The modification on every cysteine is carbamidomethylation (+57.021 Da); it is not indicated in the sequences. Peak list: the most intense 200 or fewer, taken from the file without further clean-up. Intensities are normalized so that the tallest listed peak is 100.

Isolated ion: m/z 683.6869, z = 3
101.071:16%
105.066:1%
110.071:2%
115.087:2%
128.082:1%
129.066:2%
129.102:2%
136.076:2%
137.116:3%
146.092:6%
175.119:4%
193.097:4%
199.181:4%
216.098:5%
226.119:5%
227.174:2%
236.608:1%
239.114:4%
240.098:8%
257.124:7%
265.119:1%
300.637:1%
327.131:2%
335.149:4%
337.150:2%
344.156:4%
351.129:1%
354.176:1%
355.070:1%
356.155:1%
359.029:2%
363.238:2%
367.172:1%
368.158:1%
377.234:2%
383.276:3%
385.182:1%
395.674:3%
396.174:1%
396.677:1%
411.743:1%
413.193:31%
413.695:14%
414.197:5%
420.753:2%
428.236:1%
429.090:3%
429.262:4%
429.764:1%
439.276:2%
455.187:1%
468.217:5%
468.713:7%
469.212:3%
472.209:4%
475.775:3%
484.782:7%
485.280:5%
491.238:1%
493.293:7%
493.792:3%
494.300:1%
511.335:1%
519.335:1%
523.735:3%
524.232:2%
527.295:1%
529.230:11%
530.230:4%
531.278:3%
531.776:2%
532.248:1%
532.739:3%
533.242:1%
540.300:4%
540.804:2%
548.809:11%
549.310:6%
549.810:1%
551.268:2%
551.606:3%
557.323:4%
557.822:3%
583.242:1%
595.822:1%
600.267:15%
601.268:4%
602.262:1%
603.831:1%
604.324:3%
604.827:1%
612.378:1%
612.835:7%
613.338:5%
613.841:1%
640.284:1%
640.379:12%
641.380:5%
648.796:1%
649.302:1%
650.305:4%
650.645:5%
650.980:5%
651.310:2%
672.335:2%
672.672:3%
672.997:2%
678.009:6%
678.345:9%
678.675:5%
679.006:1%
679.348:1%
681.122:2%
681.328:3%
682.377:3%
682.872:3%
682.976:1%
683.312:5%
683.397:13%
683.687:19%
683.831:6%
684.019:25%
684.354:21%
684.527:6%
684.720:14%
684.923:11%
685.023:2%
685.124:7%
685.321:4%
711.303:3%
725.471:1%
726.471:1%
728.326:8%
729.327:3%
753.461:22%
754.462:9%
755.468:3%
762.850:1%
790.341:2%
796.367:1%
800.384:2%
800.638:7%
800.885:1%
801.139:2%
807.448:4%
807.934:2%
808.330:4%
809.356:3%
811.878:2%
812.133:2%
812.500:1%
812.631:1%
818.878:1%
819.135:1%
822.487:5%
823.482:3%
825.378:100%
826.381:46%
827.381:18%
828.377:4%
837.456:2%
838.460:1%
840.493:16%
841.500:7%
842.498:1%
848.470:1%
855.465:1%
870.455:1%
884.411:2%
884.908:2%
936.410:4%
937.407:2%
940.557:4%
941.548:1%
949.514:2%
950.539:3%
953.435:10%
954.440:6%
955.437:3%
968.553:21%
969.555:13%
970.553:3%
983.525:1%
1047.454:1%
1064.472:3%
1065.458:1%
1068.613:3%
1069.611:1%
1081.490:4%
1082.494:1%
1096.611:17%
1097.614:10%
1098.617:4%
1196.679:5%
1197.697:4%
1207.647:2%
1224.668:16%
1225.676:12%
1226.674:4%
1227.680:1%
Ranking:
1. ILRQELSQQQPQAGHCR	0.99
Chemical formula: C84H141N31O27S
Error: +2.7 ppm
Intensity explained: 73%
Protein match: E3 ubiquitin-protein ligase SMURF2 (SMURF2, Q9HAU4)
Location: 378-394
Neutral mass: 2048.039 Da
Stretches of unproven order: none
Fragment ions: 101.071: imm(Q), 110.071: imm(H), 129.066: int. AG, 175.119: y1, 199.181: a2, 216.098: int. SQ, 226.119: int. QP, 227.174: b2, 236.608: y3++, 257.124: int. QQ, 265.119: y4++, 300.637: y5++, 335.149: y2, 344.156: int. SQQ, 354.176: int. QQP, 356.155: y6-NH3++, 377.234: b6++, 383.276: b3, 385.182: int. QQQ, 411.743: b7-H2O++, 413.193: y7++, 413.695: y7++ 13C, 414.197: y7++ 13C2, 420.753: b7++, 455.187: y3-NH3, 468.713: y8-NH3++, 469.212: y8-NH3++ 13C, 472.209: y3, 475.775: b8-H2O++, 484.782: b8++, 485.280: b8++ 13C, 491.238: int. PQAGH, 511.335: b4, 527.295: int. LRQE, 529.230: y4, 530.230: y4 13C, 532.739: y9-NH3++, 533.242: y9-NH3++ 13C, 540.300: b9-NH3++, 540.804: b9-NH3++ 13C, 548.809: b9++, 549.310: b9++ 13C, 549.810: b9++ 13C2, 583.242: y5-NH3, 600.267: y5, 601.268: y5 13C, 603.831: b10-H2O++, 604.324: b10-NH3++, 604.827: b10-NH3++ 13C, 612.835: b10++, 613.338: b10++ 13C, 613.841: b10++ 13C2, 640.284: y11-NH3++, 640.379: b5, 641.380: b5 13C, 648.796: y11++, 649.302: y11++ 13C, 678.009: parent-NH3+++, 678.345: parent-NH3+++ 13C, 678.675: parent-NH3+++ 13C2, 679.006: parent-NH3+++ 13C3, 683.687: parent+++, 684.019: parent+++ 13C, 684.354: parent+++ 13C2, 711.303: y6-NH3, 725.471: a6, 728.326: y6, 729.327: y6 13C, 753.461: b6, 754.462: b6 13C, 755.468: b6 13C2, 812.500: a7, 822.487: b7-H2O, 825.378: y7, 826.381: y7 13C, 827.381: y7 13C2, 840.493: b7, 841.500: b7 13C, 842.498: b7 13C2, 936.410: y8-NH3, 937.407: y8-NH3 13C, 940.557: a8, 950.539: b8-H2O, 953.435: y8, 954.440: y8 13C, 955.437: y8 13C2, 968.553: b8, 969.555: b8 13C, 970.553: b8 13C2, 1064.472: y9-NH3, 1068.613: a9, 1069.611: a9 13C, 1081.490: y9, 1082.494: y9 13C, 1096.611: b9, 1097.614: b9 13C, 1098.617: b9 13C2, 1196.679: a10, 1207.647: b10-NH3, 1224.668: b10, 1225.676: b10 13C, 1226.674: b10 13C2, 1227.680: b10 13C3

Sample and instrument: The sample originates from Homo sapiens. Proteolysis was carried out with trypsin. Peptides were fragmented with HCD.